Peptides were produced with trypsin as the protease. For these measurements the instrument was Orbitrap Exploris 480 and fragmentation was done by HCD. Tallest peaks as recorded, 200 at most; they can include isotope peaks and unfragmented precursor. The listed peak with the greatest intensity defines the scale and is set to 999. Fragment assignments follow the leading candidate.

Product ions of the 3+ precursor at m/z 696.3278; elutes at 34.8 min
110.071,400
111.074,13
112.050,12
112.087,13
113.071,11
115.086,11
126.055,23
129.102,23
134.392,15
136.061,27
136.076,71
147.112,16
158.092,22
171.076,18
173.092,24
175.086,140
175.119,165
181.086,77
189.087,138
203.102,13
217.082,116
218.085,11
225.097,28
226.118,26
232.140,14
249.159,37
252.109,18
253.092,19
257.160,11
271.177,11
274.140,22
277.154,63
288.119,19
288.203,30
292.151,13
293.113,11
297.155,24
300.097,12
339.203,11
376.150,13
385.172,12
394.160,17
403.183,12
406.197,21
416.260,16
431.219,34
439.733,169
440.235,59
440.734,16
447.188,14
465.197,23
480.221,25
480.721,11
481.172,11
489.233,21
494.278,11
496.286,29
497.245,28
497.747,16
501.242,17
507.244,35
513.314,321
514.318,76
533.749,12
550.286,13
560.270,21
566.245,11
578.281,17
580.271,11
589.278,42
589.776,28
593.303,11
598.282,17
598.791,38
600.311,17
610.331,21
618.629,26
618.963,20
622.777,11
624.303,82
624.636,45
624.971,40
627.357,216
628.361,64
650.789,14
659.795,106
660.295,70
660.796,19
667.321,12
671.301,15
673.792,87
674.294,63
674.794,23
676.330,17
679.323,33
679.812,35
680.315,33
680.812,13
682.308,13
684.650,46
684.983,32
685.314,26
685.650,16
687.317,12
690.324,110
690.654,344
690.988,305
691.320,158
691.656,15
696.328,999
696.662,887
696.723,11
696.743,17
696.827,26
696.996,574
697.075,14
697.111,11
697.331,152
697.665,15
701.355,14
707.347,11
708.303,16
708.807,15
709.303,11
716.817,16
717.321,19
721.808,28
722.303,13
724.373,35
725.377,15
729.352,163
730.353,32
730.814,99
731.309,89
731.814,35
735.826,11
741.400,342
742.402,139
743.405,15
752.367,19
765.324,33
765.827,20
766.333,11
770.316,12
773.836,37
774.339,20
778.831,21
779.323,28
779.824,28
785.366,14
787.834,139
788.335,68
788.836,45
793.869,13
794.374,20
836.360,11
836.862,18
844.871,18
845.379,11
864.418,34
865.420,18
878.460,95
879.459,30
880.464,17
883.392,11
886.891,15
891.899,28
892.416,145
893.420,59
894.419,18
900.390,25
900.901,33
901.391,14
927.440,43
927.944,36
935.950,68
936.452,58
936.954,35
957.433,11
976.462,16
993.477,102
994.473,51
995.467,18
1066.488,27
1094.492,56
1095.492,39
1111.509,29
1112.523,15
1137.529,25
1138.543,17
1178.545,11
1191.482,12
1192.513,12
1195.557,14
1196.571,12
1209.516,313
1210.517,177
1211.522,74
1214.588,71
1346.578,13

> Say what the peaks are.
m/z 175.119: y(1) +R
m/z 288.203: y(2) +I
m/z 416.260: y(3) +Q
m/z 513.314: y(4) +P
m/z 257.160: y(4) 2+
m/z 627.357: y(5) +N
m/z 741.400: y(6) +N
m/z 878.460: y(7) +H
m/z 439.733: y(7) 2+
m/z 993.477: y(8) +D
m/z 497.245: y(8) 2+
m/z 1195.557: y(9) +W[Oxidation]
m/z 598.282: y(9) 2+
m/z 679.812: y(10) 2+ +Y
m/z 793.869: y(12) 2+ +VE
m/z 935.950: y(15) 2+ +AGR
m/z 624.303: y(15) 3+
m/z 667.321: y(16) 3+ +E
m/z 217.082: b(2) +SE
m/z 288.119: b(3) +A
m/z 501.242: b(5) +GR
m/z 600.311: b(6) +V
m/z 729.352: b(7) +E
m/z 892.416: b(8) +Y
m/z 1094.492: b(9) +W[Oxidation]
m/z 1209.516: b(10) +D
m/z 1346.578: b(11) +H
m/z 673.792: b(11) 2+
m/z 730.814: b(12) 2+ +N
m/z 787.834: b(13) 2+ +N
m/z 836.360: b(14) 2+ +P
m/z 900.390: b(15) 2+ +Q
m/z 158.092: y(1)-NH3
m/z 271.177: y(2)-NH3
m/z 496.286: y(4)-NH3
m/z 610.331: y(5)-NH3
m/z 724.373: y(6)-NH3
m/z 431.219: y(7)-NH3 2+
m/z 976.462: y(8)-NH3
m/z 589.278: y(9)-H2O 2+
m/z 671.301: y(10)-NH3 2+
m/z 735.826: y(11)-NH3 2+
m/z 927.440: y(15)-NH3 2+
m/z 721.808: b(12)-H2O 2+
m/z 778.831: b(13)-H2O 2+
m/z 779.323: b(13)-NH3 2+
m/z 189.087: a(2)
m/z 701.355: a(7)
m/z 864.418: a(8)
m/z 1066.488: a(9)
m/z 690.324: precursor-H2O 3+
m/z 690.654: precursor-NH3 3+
m/z 696.328: precursor 3+
m/z 225.097: int. DH-CO
m/z 226.118: int. PQ
m/z 252.109: int. HN
m/z 253.092: int. DH
m/z 293.113: int. EY
m/z 339.203: int. PQI
m/z 481.172: int. YW[Oxidation]D
m/z 110.071: imm. H
m/z 112.087: imm. R-NH3
m/z 136.076: imm. Y
m/z 111.074: imm. H M+1
m/z 218.085: b(2) M+1
m/z 440.235: y(7) 2+ M+1
m/z 440.734: y(7) 2+ M+2
m/z 497.747: y(8) 2+ M+1
m/z 514.318: y(4) M+1
m/z 589.776: y(9)-H2O 2+ M+1
m/z 624.636: y(15) 3+ M+1
m/z 624.971: y(15) 3+ M+2
m/z 628.361: y(5) M+1
m/z 674.294: b(11) 2+ M+1
m/z 674.794: b(11) 2+ M+2
m/z 680.315: y(10) 2+ M+1
m/z 680.812: y(10) 2+ M+2
m/z 690.988: precursor-NH3 3+ M+1
m/z 691.320: precursor-NH3 3+ M+2
m/z 691.656: precursor-NH3 3+ M+3
m/z 696.662: precursor 3+ M+1
m/z 722.303: b(12)-H2O 2+ M+1
m/z 725.377: y(6)-NH3 M+1
m/z 730.353: b(7) M+1
m/z 731.309: b(12) 2+ M+1
m/z 731.814: b(12) 2+ M+2
m/z 742.402: y(6) M+1
m/z 743.405: y(6) M+2
m/z 779.824: b(13)-NH3 2+ M+1
m/z 788.335: b(13) 2+ M+1
m/z 788.836: b(13) 2+ M+2
m/z 794.374: y(12) 2+ M+1
m/z 836.862: b(14) 2+ M+1
m/z 865.420: a(8) M+1
m/z 879.459: y(7) M+1
m/z 880.464: y(7) M+2
m/z 893.420: b(8) M+1
m/z 894.419: b(8) M+2
m/z 927.944: y(15)-NH3 2+ M+1
m/z 936.452: y(15) 2+ M+1
m/z 936.954: y(15) 2+ M+2
m/z 994.473: y(8) M+1
m/z 1095.492: b(9) M+1
m/z 1210.517: b(10) M+1
m/z 1211.522: b(10) M+2

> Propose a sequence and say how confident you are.
SEAGRVEYW[Oxidation]DHNNPQIR
Confidence: 90%